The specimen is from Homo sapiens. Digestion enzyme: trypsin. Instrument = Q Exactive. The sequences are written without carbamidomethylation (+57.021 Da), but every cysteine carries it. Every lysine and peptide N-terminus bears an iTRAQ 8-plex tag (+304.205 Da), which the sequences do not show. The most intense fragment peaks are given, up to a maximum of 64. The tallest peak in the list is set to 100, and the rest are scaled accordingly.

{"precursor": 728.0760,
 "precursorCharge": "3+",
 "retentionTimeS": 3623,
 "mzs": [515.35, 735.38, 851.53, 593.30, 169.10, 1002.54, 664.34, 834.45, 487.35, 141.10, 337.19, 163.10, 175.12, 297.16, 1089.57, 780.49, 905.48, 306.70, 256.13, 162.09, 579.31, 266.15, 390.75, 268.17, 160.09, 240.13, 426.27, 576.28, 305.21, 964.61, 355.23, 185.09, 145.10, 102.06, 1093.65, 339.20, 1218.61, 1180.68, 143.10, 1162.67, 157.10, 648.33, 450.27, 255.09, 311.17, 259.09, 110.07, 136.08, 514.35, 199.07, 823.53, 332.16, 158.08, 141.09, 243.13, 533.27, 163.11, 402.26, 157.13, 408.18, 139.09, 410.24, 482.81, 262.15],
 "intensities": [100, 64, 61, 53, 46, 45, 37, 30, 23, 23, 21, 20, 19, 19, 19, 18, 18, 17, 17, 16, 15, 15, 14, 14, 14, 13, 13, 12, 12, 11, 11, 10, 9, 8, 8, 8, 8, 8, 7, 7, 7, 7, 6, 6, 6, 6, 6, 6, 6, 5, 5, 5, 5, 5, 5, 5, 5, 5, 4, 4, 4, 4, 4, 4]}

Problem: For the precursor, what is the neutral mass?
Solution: 2181.206 Da, found by subtracting 1.00728 from the m/z and multiplying the difference by 3.

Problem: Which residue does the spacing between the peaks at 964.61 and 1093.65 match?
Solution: The residue matching the gap of 129.04 is glutamate (E), residue mass 129.04.

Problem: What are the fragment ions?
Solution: {"175.12": "y1", "262.15": "y2", "593.30": "y5", "664.34": "y6", "735.38": "y7", "834.45": "y8", "905.48": "y9", "1002.54": "y10", "1089.57": "y11", "1218.61": "y12", "402.26": "b1", "515.35": "b2", "780.49": "b5", "851.53": "b6", "964.61": "b7", "1093.65": "b8", "1180.68": "b9", "408.18": "y3-NH3", "576.28": "y5-NH3", "1162.67": "b9-H2O", "487.35": "a2", "823.53": "a6", "141.10": "internal-PA-CO", "157.10": "internal-SP-CO", "169.10": "internal-PA", "185.09": "internal-SP", "240.13": "internal-PAA", "243.13": "internal-IE", "256.13": "internal-SPA", "266.15": "internal-PPA", "268.17": "internal-PAV", "311.17": "internal-AAPA", "332.16": "internal-PAY", "337.19": "internal-PPAA", "339.20": "internal-PAVA", "410.24": "internal-PAVAA", "450.27": "internal-PPAAI", "579.31": "internal-PPAAIE", "102.06": "immonium E", "136.08": "immonium Y"}

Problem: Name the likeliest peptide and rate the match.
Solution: PLPPAAIESPAVAAPAYSR - very high, 99%

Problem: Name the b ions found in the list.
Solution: b1, b2, b5, b6, b7, b8 and b9.

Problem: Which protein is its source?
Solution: Heat shock protein beta-1 (HSPB1, P04792), residues 57 to 75.